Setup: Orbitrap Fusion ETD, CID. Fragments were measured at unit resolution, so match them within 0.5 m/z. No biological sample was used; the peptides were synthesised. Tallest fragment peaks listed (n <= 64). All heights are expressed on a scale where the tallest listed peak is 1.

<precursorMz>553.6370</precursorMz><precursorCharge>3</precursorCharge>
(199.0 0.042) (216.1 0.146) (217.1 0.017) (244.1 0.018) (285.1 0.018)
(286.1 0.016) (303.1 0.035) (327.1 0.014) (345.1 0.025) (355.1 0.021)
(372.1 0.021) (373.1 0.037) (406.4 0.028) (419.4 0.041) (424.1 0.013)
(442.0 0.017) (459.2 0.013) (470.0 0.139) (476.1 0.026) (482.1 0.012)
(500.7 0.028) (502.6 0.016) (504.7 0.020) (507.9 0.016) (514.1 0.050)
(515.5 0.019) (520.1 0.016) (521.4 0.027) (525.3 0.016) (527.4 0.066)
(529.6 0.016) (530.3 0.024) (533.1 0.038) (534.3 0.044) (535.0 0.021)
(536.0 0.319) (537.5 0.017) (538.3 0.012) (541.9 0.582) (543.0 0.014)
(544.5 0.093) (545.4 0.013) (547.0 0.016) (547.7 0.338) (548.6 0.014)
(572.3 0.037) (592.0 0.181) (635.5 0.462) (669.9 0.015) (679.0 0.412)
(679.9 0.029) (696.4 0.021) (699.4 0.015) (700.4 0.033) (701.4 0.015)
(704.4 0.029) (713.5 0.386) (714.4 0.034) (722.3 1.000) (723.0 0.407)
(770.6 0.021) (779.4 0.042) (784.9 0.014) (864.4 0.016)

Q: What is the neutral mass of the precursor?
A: The calculation (m/z − 1.00728) × 3 returns 1657.889 Da.

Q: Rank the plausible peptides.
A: TNSSSSSPVVLKEVPK (0.99)

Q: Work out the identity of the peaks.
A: 713.5 = y6 | 592.0 = y11++ | 635.5 = y12++ | 679.0 = y13++ | 722.3 = y14++ | 779.4 = y15++ | 216.1 = b2 | 303.1 = b3 | 530.3 = b11++ | 696.4 = y6-NH3 | 199.0 = b2-NH3 | 372.1 = b4-H2O | 373.1 = b4-NH3 | 547.7 = precursor-H2O+++ | 714.4 = y6 13C

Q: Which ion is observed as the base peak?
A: What appears at m/z 722.3 is y14++, namely the last 14 residues (SSSSSPVVLKEVPK), charge 2+.

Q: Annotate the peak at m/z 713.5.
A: m/z: 713.5 | Ion: y6 | Description: the last 6 residues (LKEVPK), charge 1+

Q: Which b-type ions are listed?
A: b2, b3 and b11.

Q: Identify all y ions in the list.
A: y6, y11, y12, y13, y14 and y15.